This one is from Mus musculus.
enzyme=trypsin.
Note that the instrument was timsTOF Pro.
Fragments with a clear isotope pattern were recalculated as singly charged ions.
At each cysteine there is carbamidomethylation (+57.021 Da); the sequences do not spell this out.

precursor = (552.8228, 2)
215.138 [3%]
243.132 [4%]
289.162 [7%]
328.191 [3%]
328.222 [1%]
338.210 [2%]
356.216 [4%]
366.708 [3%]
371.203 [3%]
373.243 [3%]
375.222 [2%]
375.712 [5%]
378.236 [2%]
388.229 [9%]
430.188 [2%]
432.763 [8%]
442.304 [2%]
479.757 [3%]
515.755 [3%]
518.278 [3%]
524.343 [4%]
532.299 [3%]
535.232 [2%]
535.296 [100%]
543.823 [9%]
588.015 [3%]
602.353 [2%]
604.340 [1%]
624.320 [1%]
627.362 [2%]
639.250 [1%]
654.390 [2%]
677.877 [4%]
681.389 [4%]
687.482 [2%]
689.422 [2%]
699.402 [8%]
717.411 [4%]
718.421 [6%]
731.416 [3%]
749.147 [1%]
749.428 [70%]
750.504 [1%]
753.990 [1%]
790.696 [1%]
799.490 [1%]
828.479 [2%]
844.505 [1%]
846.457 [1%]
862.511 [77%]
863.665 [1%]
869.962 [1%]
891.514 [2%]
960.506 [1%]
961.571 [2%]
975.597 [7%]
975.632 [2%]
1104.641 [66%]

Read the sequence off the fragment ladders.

A precursor at m/z 552.8228 with charge 2+ means a neutral mass of 1103.631 Da.

y series (read from the C-terminus; start 19.018, water plus a proton):
y2 289.162: +270.144 = a gap that could be N + R
y3 388.229: +99.067 = V
y4 535.296: +147.067 = F
y ion 749.428: +214.132 = a gap that could be L/I + T
y ion 862.511: +113.083 = L/I
y ion 975.597: +113.086 = L/I
From the last y ion to the whole peptide (MH+): 129.04 = E

b ladder, read from the N-terminal end, beginning with a proton (1.007):
b2 243.132: +242.125 = a gap that could be E + L/I, or K + N
b3 356.216: +113.084 = L/I
b ion 717.411: +361.195 = an open gap
End of the b ladder to MH+ - H2O: 369.22 = an open gap

Sequence with mass gaps: ELL[214.132]FV[270.144]. Mass does not tell L from I, so L stands for either.

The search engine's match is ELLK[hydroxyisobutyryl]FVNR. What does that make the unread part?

- K[hydroxyisobutyryl]: calculated 214.132, observed 214.132
- NR: calculated 270.144, observed 270.144
Its calculated mass is 1103.634 Da, and the precursor gives 1103.631.

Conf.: fairly confident
Assignments: 215.138 [a2], 243.132 [b2], 289.162 [y2], 328.222 [a3], 338.210 [b3-18], 356.216 [b3], 366.708 [y5-17^2+], 371.203 [y3-17], 375.222 [y5^2+], 388.229 [y3], 518.278 [y4-17], 535.296 [y4], 543.823 [p-18^2+], 689.422 [a5], 699.402 [b5-18], 717.411 [b5], 749.428 [y5], 862.511 [y6], 975.597 [y7], 1104.641 [p]